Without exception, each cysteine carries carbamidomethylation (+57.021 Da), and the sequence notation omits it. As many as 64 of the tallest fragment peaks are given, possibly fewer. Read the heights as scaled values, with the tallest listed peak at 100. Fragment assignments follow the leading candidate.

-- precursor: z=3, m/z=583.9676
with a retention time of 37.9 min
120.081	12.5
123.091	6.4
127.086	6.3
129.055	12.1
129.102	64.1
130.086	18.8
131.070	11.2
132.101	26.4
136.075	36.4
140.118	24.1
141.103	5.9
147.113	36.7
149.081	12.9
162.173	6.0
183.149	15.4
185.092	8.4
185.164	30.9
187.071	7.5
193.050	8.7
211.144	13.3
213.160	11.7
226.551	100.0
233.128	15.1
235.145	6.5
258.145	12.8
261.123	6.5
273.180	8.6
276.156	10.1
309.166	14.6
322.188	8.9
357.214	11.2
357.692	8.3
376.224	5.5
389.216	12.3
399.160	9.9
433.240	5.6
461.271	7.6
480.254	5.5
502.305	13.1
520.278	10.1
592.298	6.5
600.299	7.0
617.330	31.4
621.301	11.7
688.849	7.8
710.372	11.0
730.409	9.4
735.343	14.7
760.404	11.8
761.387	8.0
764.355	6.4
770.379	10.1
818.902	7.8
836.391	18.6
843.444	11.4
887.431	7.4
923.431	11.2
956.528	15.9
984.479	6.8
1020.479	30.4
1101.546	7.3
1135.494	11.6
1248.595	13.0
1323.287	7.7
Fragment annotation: {"147.11": "y1", "461.27": "y4", "621.30": "y5", "735.34": "y6", "836.39": "y7", "923.43": "y8", "1020.48": "y9", "1135.49": "y10", "1248.60": "y11", "688.85": "y12++", "770.38": "y13++", "818.90": "y14++", "211.14": "b2", "502.31": "b4", "730.41": "b6", "129.10": "y1-H2O", "130.09": "y1-NH3", "183.15": "a2", "357.21": "KID internal", "389.22": "PYK internal", "520.28": "YKID internal", "617.33": "PYKID internal", "136.08": "imm Y"}
Plausible peptides: {"LPYKIDPSTNCNSIK": "99%"}
Modifications: only the fixed ones | Theoretical neutral mass: 1748.8767 Da | Observed mass: 1748.881 Da

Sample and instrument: Taxon: Arabidopsis thaliana. Digestion protease: trypsin. MS/MS on Orbitrap Exploris 480, fragmentation by HCD.